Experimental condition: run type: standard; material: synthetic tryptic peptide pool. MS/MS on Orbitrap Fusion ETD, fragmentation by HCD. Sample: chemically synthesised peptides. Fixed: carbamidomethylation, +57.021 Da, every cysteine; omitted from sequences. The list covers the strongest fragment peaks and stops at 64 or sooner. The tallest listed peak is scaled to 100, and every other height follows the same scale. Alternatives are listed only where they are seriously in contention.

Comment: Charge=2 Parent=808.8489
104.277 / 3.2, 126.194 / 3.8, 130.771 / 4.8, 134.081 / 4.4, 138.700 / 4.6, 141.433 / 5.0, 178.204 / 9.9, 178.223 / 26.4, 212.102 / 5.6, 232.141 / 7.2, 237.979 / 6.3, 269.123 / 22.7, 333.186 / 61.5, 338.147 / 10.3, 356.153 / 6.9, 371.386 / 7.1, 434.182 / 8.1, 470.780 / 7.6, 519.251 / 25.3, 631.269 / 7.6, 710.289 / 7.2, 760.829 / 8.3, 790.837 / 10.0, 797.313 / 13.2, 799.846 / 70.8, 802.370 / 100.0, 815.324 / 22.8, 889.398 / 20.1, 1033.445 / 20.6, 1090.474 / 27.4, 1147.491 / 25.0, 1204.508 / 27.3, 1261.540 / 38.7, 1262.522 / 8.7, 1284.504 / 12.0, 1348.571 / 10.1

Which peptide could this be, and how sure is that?
PGGGSGGGGGSSPGEADTGR (confidence 99%)

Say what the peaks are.
212.10 b3
232.14 y2
269.12 b4
333.19 y3
338.15 b5-H2O
356.15 b5
519.25 y5
631.27 y15^2
710.29 b11-H2O
797.31 b12-H2O
799.85 precursor-H2O^2
802.37 y8
815.32 b12
889.40 y9
1033.45 y11
1090.47 y12
1147.49 y13
1204.51 y14
1261.54 y15
1262.52 y15+i
1284.50 b17
1348.57 y16

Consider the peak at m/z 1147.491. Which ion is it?
m/z 1147.491, ion y13, the last 13 residues (GGGSSPGEADTGR), charge 1+.

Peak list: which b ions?
b3, b4, b5, b12 and b17.

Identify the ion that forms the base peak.
For m/z 802.370, the assignment is y8: the last 8 residues (PGEADTGR), charge 1+.

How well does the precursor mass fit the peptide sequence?
That is an error of +0.6 ppm, since the calculated m/z is 808.8484.